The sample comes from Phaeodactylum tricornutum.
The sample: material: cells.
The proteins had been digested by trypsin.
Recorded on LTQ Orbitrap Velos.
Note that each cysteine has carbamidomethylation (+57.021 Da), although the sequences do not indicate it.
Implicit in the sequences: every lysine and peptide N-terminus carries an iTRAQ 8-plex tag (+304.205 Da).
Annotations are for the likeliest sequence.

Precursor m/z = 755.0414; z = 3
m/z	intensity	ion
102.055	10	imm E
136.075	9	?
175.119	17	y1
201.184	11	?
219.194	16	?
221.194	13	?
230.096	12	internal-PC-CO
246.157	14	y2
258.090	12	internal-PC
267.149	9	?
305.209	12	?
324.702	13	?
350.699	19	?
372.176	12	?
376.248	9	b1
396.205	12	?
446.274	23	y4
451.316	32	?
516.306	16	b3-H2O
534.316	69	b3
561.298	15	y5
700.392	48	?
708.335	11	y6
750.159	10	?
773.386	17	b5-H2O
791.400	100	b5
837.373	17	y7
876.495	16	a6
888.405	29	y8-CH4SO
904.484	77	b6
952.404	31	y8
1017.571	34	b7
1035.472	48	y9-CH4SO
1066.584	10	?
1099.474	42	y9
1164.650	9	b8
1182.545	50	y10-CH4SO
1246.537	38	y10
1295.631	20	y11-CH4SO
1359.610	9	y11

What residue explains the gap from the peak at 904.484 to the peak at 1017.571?
Observed 113.087, residue mass 113.084, matched to leucine or isoleucine (L/I).

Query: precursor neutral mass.
2262.102 Da, from (m/z − 1.00728) × 3.

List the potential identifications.
AASPCILFFDEM[Oxidation]DSIAR
ID confidence: confident, 99%

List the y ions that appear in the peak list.
y1, y2, y4, y5, y6, y7, y8, y9, y10 and y11.

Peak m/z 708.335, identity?
The ion y6 accounts for m/z 708.335: the last 6 residues (MDSIAR), charge 1+.

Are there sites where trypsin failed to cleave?
Count: 0.

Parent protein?
AAA+ ATPase domain-containing protein (PHATRDRAFT_41850, B7FUQ8), residues 495 to 511.